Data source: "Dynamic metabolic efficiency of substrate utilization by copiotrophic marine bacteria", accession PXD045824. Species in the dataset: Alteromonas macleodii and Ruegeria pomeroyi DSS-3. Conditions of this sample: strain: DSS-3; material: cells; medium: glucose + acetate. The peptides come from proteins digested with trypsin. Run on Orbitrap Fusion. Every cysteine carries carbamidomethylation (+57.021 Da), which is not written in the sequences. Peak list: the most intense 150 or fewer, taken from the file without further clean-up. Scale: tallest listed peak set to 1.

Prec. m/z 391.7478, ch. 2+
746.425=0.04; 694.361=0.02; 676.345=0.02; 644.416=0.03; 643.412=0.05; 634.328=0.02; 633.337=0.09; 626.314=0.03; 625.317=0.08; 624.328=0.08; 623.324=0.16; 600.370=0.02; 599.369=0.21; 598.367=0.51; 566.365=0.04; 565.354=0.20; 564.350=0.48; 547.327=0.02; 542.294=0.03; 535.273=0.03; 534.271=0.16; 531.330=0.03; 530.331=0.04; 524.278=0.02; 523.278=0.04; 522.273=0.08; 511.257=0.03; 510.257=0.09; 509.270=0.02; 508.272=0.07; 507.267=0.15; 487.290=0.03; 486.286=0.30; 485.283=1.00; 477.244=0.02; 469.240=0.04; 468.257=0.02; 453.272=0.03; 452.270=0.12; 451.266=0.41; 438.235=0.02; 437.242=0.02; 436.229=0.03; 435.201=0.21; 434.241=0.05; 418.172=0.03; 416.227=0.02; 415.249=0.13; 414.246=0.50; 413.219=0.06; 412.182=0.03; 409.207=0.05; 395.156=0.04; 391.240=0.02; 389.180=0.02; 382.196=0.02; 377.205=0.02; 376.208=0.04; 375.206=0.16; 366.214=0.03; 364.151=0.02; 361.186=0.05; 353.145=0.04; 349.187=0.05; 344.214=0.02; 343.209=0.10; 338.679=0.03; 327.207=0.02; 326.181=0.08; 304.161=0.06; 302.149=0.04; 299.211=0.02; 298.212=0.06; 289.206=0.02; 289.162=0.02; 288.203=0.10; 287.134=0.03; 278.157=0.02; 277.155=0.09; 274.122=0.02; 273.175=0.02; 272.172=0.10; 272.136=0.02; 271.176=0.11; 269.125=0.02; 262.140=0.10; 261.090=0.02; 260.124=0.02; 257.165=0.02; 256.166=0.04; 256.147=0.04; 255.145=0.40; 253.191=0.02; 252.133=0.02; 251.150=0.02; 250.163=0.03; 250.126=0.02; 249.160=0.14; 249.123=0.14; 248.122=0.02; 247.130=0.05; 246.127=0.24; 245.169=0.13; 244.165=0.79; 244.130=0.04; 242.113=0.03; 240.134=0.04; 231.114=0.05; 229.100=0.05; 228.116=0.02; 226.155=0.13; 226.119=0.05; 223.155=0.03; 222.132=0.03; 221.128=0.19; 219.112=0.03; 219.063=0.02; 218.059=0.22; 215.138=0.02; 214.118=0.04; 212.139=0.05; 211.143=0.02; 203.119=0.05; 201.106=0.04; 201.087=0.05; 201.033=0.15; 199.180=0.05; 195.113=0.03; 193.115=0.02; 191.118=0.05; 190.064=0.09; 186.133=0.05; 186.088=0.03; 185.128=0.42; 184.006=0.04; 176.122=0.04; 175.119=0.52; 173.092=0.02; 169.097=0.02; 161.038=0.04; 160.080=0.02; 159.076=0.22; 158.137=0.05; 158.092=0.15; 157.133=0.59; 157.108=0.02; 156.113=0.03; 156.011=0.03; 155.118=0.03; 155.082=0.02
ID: ALIAAAPR
Confidence: high
Also possible: none close
Mods: none
Elemental formula: C35H63N11O9
Theoretical neutral mass: 781.4810 Da
Error: +0.0 ppm
Bonds covered: 6 of 7
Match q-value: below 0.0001
From protein: Peptide/opine/nickel uptake family ABC transporter, ATP-binding protein (SPO0098, Q5LWP9)
Protein positions: 516-523
Species: Ruegeria pomeroyi
Explained peaks: y1-H2O = 157.108; a2 = 157.133; y1-NH3 = 158.092; a2+i = 158.137; y1 = 175.119; y1+i = 176.122; b2 = 185.128; b2+i = 186.133; int AAA = 214.118; int AAP = 240.134; y2-NH3 = 255.145; y2-NH3+i = 256.147; int IAA = 256.166; y2 = 272.172; y2+i = 273.175; b3 = 298.212; y3-NH3 = 326.181; y3 = 343.209; y3+i = 344.214; y4 = 414.246; y4+i = 415.249; y5-NH3 = 468.257; y5 = 485.283; y5+i = 486.286; y5+2i = 487.290; y6 = 598.367; y6+i = 599.369; y6+2i = 600.370